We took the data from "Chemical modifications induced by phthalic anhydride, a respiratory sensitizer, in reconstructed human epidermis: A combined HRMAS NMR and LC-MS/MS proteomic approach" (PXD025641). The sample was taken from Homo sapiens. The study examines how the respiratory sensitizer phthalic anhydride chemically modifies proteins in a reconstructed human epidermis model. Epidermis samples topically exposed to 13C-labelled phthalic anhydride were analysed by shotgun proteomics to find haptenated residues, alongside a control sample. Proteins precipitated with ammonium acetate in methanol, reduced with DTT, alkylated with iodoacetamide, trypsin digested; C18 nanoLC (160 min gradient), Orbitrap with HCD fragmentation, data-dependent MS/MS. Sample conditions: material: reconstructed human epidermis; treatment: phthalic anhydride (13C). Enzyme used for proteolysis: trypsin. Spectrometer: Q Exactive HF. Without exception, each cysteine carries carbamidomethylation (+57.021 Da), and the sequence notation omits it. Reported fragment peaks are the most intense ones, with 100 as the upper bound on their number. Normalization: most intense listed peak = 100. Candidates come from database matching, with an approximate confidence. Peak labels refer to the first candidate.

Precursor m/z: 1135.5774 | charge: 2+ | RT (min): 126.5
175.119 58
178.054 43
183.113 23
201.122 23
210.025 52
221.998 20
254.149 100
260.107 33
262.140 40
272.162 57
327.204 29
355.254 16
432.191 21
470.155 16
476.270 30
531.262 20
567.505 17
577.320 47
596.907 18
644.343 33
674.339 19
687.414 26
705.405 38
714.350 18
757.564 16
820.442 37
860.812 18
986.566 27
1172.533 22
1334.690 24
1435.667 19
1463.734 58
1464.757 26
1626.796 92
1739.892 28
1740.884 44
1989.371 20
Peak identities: 183.113 is b2-H2O | 201.122 is b2 | 254.149 is b3-H2O | 260.107 is int. MQ | 262.140 is y2 | 272.162 is b3 | 432.191 is int. TAMQ | 476.270 is y4 | 531.262 is b5 | 577.320 is y5 | 644.343 is b6 | 687.414 is y6-H2O | 705.405 is y6 | 820.442 is y7 | 1334.690 is y11 | 1463.734 is y12 | 1626.796 is y13 | 1739.892 is y14 | 1740.884 is y14 iso1
Ranking:
* VTAMQLYECQLIDKTTLDK: confident, 99%
Modified residues: only the fixed ones
Elemental formula: C98H164N24O33S2
Calculated mass: 2269.1334 Da
Organism: Homo sapiens